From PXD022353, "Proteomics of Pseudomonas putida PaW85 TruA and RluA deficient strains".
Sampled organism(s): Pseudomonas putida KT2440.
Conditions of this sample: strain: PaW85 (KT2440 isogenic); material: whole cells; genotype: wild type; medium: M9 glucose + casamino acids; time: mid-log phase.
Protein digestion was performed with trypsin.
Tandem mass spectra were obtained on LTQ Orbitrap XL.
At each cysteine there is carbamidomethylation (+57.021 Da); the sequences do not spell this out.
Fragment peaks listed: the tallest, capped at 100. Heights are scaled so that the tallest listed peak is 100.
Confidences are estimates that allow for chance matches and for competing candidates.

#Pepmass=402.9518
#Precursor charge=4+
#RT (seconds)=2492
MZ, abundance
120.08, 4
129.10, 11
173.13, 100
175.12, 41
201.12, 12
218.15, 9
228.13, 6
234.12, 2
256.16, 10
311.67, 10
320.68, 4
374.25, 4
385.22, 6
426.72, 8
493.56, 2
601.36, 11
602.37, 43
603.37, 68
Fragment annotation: {"175.12": "y1", "374.25": "y3", "256.16": "y4(2+)", "320.68": "y5(2+)", "426.72": "y7(2+)", "228.13": "b2", "311.67": "y5-H2O(2+)", "120.08": "imm F"}
First choice: LNFSHGTPDEHKAR, probability 90%
Modifications: none
Chemical formula: C69H105N23O22
Monoisotopic mass: 1607.7805 Da
Intensity explained: 25%
Protein match: Pyruvate kinase (pykA, Q88N54)
Neutral mass: 1607.778 Da